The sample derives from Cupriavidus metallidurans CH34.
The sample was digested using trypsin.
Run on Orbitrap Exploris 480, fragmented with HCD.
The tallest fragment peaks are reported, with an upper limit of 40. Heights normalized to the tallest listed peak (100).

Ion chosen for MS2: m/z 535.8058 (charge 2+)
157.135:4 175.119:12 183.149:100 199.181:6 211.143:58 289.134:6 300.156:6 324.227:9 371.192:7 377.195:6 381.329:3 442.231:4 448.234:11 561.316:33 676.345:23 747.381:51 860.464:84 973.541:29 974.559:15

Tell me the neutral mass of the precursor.
From (m/z − 1.00728) × 2 we get 1069.597 Da.

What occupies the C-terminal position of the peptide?
Arginine [R].

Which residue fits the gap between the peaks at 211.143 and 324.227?
Peak-to-peak difference 113.084; matches leucine or isoleucine (L/I), residue mass 113.084.

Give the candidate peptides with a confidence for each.
PLLADLAAMR - 0.99

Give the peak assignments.
- 175.119: y1+
- 183.149: a2+
- 211.143: b2+
- 289.134: y2-NH3+
- 300.156: LAD internal
- 324.227: b3+
- 371.192: ADLA internal
- 377.195: y3+
- 448.234: y4+
- 561.316: y5+
- 676.345: y6+
- 747.381: y7+
- 860.464: y8+
- 973.541: y9+

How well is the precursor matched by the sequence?
Calculated m/z: 535.8050; error: +1.5 ppm.

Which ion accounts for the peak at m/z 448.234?
The ion observed at m/z 448.234 is y4+. It represents the last 4 residues (AAMR), charge 1+.